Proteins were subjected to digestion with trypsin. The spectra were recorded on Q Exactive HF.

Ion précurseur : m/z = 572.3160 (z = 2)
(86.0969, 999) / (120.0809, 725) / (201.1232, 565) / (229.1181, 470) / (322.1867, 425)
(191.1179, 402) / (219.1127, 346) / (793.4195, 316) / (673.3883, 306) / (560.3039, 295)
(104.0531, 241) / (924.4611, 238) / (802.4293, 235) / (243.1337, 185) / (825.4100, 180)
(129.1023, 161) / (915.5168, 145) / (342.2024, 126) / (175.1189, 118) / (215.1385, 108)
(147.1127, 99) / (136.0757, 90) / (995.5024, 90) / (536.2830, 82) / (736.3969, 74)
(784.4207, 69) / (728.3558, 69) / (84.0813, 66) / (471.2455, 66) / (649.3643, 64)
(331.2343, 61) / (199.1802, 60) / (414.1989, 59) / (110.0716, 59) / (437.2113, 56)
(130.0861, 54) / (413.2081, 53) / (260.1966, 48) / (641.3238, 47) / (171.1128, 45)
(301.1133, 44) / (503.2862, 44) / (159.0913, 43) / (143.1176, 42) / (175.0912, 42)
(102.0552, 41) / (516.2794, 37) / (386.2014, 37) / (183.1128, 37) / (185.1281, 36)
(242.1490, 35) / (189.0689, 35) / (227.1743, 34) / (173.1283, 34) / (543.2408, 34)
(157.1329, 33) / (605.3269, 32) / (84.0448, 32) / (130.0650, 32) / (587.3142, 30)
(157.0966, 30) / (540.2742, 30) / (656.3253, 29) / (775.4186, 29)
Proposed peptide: DLIEIGGDALK
Confidence: high
Mods: none; Elemental formula: C50H86N12O18; Theoretical neutral mass: 1142.6183 Da; Error: -0.7 ppm; Intensity explained: 51%; Bonds covered: 8 of 10; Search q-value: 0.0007; Measured neutral mass: 1142.617 Da
Interpreted peaks:
imm L/I: 86.0969
a2: 201.1232
b2: 229.1181
y7: 673.3883
y6: 560.3039
y8: 802.4293
internal-IE: 243.1337
y1-H2O: 129.1023
y9: 915.5168
b3: 342.2024
internal-IE-CO: 215.1385
y1: 147.1127
y8-H2O: 784.4207
imm K-NH3: 84.0813
b4: 471.2455
y3: 331.2343
internal-LI-CO: 199.1802
y1-NH3: 130.0861
y2: 260.1966
internal-IG: 171.1128
internal-GGDA: 301.1133
y5: 503.2862
internal-IG-CO: 143.1176
imm E: 102.0552
internal-AL: 185.1281
internal-LI: 227.1743
internal-AL-CO: 157.1329
imm E-H2O: 84.0448